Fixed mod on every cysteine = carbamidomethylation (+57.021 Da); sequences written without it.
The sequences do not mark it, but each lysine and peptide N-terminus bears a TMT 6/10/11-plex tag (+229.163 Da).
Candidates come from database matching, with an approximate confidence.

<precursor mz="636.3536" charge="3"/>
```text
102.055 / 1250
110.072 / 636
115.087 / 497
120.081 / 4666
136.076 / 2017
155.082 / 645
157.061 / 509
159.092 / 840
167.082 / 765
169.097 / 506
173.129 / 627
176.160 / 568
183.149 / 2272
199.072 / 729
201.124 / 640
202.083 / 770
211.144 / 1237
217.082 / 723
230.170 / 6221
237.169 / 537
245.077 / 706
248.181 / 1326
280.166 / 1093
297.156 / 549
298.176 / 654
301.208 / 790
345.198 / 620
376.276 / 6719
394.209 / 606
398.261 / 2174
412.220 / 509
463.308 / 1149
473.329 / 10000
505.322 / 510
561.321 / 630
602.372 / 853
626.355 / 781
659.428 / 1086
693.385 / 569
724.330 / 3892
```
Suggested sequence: not identified
Neutral mass: 1906.039 Da

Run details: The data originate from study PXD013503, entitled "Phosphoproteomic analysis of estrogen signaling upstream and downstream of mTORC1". The sample under study is from Homo sapiens. Conditions of this sample: strain: MCF-7; material: cells; mixed conditions: estrogen; estrogen plus rapamycin. Instrument | Q Exactive.